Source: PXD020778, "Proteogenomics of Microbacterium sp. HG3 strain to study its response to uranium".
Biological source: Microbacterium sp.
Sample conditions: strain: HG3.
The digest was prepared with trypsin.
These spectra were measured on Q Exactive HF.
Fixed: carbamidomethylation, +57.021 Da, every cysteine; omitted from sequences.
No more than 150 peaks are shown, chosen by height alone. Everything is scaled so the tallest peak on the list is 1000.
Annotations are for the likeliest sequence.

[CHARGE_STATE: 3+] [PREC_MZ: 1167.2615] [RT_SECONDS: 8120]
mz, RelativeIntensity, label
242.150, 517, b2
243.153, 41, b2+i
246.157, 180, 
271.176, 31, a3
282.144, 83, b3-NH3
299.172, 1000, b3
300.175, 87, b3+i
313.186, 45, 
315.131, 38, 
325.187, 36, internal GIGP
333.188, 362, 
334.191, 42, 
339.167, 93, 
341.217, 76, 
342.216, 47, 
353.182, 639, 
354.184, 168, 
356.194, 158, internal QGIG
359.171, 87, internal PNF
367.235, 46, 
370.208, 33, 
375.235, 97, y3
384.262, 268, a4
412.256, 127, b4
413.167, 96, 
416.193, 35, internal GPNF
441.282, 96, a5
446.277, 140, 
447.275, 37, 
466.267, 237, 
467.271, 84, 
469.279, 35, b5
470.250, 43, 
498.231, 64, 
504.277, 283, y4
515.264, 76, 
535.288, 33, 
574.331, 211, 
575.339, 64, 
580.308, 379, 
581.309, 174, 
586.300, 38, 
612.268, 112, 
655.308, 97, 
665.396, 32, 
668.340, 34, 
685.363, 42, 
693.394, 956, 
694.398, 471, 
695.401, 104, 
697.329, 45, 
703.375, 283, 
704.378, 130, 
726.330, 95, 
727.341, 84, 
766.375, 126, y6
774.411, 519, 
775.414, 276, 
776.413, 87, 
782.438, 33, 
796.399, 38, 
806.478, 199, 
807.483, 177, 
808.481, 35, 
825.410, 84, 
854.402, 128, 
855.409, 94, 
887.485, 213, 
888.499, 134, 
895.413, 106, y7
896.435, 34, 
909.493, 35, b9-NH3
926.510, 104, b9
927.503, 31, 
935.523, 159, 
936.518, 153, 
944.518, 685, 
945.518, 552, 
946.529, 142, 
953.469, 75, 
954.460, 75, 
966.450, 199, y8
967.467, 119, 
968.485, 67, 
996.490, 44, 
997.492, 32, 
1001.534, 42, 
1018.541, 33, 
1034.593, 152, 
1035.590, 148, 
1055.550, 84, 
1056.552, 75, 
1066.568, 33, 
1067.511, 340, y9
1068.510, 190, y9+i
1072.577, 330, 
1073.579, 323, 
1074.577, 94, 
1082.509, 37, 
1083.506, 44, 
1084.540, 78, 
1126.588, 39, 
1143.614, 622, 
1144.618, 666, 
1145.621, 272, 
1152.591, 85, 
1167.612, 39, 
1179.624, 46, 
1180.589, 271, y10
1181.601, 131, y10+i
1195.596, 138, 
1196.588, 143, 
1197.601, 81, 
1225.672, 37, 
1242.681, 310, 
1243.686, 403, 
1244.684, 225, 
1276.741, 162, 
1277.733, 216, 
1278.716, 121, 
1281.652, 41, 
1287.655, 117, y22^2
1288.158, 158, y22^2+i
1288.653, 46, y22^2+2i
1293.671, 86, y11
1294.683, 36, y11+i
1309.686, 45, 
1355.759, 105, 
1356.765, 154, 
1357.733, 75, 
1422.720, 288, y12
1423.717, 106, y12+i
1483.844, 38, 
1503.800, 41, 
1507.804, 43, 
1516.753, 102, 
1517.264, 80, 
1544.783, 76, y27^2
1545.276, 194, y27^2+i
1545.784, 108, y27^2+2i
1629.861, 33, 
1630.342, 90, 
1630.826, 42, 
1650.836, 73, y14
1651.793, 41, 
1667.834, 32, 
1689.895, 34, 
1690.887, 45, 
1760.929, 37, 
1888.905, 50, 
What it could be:
1. IQGIGPNFVPDVLDREVLDEILTAEFDESIR - high, 90%
Matched intensity: 26% | Backbone bonds with an ion: 15 of 30 | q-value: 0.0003 | Neutral mass: 3498.763 Da